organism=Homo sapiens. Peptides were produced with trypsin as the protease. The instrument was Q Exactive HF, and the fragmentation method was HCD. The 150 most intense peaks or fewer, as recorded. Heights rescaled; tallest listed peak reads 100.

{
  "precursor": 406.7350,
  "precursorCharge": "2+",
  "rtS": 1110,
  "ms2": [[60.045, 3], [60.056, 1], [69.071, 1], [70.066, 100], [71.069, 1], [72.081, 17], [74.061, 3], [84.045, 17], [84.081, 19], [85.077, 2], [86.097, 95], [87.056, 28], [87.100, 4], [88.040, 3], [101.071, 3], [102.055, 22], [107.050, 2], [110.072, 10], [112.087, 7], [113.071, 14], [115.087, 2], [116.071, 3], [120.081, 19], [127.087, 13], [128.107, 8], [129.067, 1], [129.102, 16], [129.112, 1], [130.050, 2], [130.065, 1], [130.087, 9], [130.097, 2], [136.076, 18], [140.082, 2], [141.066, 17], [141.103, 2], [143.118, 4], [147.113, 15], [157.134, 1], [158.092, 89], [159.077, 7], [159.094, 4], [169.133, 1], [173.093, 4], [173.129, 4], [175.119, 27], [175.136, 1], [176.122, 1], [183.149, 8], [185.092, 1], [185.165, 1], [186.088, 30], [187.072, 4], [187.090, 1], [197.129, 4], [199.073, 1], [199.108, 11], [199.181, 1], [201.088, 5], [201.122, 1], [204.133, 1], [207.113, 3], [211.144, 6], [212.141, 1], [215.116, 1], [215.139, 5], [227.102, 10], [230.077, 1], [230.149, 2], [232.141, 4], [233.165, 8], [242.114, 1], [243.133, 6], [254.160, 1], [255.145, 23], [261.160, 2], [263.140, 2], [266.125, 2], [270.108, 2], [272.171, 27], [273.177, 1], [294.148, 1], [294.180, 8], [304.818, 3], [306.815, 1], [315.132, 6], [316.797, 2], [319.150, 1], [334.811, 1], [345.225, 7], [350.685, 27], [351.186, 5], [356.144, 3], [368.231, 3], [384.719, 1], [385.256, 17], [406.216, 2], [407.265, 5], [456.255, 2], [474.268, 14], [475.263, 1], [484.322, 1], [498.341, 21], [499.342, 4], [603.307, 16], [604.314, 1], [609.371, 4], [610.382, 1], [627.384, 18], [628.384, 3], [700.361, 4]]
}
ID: NAEILPR (possible) or NAELLPR (possible)
Measured neutral mass: 811.455 Da
Annotated peaks (top candidate):
70.066,imm P
86.097,imm L/I
158.092,a2+
186.088,b2+
87.056,a1+
175.119,y1+
272.171,y2+
255.145,y2-NH3+
102.055,imm E
498.341,y4+
627.384,y5+
385.256,y3+
84.045,imm E-H2O
112.087,imm R-NH3
315.132,b3+
243.133,EI internal
215.139,EI-CO internal
201.088,AE internal
173.093,AE-CO internal
159.094,a2+ 13C
499.342,y4+ 13C
609.371,y5-H2O+
87.100,imm L/I 13C
368.231,y3-NH3+
628.384,y5+ 13C
187.090,b2+ 13C
254.160,y2-H2O+
71.069,imm P 13C
129.112,imm R
273.177,y2+ 13C
176.122,y1+ 13C
Probably co-isolated: LPEELGR (2+, m/z 407.23): b2+ 211.144, y2+ 232.141, y3+ 345.225, y4+ 474.268, y5+ 603.307, y6+ 700.361